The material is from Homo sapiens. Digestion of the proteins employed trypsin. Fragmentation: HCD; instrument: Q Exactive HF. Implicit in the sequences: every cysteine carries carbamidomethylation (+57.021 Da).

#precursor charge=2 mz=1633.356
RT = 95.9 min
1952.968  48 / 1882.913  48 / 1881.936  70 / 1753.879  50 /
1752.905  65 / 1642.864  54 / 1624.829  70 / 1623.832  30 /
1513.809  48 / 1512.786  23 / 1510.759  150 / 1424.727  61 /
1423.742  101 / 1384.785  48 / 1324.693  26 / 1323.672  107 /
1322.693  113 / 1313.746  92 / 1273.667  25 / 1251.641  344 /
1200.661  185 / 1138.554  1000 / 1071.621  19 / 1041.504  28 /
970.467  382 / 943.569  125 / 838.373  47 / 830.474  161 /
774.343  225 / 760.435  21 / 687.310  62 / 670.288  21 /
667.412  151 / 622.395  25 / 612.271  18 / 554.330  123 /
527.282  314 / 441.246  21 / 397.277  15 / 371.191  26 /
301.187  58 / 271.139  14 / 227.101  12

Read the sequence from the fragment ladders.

With m/z 1633.356 and charge 2+, the precursor has a neutral mass of 3264.697 Da.

y ions in order from the C-terminus, measured from water plus a proton (19.018):
y? 301.187: +282.169 = an open gap
y? 527.282: +226.095 = a gap that could be E + P
y? 687.310: +160.028 = C(+57.02)
y? 774.343: +87.033 = S
y? 970.467: +196.124 = a gap that could be P + V
y? 1041.504: +71.037 = A
y? 1138.554: +97.050 = P
y? 1251.641: +113.087 = L/I
y? 1322.693: +71.052 = A
y? 1423.742: +101.049 = T
y? 1510.759: +87.017 = S
y? 1623.832: +113.073 = L/I
y? 1881.936: +258.104 = perhaps E + E
y? 1952.968: +71.032 = A
The gap from the last y ion to the whole peptide (MH+) is 1312.74, which corresponds to an open gap

b ladder, starting at 1.007 for a proton, read from the N-terminus:
b? 271.139: +270.132 = a gap that could be N + R
b? 441.246: +170.107 = a gap that could be A + V, or G + L/I
b? 554.330: +113.084 = L/I
b? 667.412: +113.082 = L/I
b? 830.474: +163.062 = Y
b? 943.569: +113.095 = L/I
b? 1071.621: +128.052 = Q
b? 1200.661: +129.040 = E
b? 1313.746: +113.085 = L/I
b? 1384.785: +71.039 = A
b? 1513.809: +129.024 = E
b? 1642.864: +129.055 = E

These steps get as far as <gap 270.132><gap 170.107>LLYLQELAEELSTALPA<gap 196.124>SC<gap 226.095><gap 282.169>, leaving the gaps open. L stands for leucine or isoleucine, which have the same mass.

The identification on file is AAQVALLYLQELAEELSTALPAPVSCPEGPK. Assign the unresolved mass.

- AAQ: calculated 270.133, observed 270.132
- VA: calculated 170.106, observed 170.107
- PV: calculated 196.121, observed 196.124
- PE: calculated 226.095, observed 226.095
- GPK: calculated 282.169, observed 282.169
Calculated mass 3264.695 Da; observed 3264.697 Da.

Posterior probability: 99%
Fragment assignments: {"301.187": "y3", "527.282": "y5", "687.310": "y6", "774.343": "y7", "970.467": "y9", "1041.504": "y10", "1138.554": "y11", "1251.641": "y12", "1322.693": "y13", "1423.742": "y14", "1510.759": "y15", "1623.832": "y16", "1752.905": "y17", "1881.936": "y18", "1952.968": "y19", "271.139": "b3", "441.246": "b5", "554.330": "b6", "667.412": "b7", "830.474": "b8", "943.569": "b9", "1071.621": "b10", "1200.661": "b11", "1313.746": "b12", "1384.785": "b13", "1513.809": "b14", "1642.864": "b15", "670.288": "y6-17", "1624.829": "precursor-17^2", "227.101": "PE internal", "371.191": "LQE internal"}